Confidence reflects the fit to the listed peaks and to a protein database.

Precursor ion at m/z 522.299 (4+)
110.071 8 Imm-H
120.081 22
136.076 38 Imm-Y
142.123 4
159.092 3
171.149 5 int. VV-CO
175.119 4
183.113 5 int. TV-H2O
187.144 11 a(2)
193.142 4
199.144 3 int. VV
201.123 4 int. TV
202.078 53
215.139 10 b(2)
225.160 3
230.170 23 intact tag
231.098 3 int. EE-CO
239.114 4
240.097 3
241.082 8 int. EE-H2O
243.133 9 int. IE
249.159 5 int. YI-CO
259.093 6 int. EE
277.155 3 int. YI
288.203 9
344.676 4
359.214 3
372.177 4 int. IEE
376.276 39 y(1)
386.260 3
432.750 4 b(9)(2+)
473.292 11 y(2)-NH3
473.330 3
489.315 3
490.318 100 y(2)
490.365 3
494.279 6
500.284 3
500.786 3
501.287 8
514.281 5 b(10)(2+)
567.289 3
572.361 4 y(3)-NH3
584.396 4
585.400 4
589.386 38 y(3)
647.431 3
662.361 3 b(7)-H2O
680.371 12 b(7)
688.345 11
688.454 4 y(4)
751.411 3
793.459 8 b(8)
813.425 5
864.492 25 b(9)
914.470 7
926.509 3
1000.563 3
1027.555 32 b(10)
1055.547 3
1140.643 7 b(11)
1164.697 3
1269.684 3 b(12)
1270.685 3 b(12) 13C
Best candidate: ITTVGHAIAYIEEVVNK(+229.16)
Probability correct: 99%
Not ruled out: n/a
Modifications: a TMT 6/10/11-plex tag on K17
Chemical formula: C92[13C]4H157N22[15N]O28
Monoisotopic mass: 2085.1673 Da
Explained intensity: 69%
Bonds covered: 11 of 16
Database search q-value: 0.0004

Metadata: The sample was prepared from Chryseobacterium sp. P567. The sample was digested using trypsin. MS2 spectra: HCD, acquired on Orbitrap Exploris 480.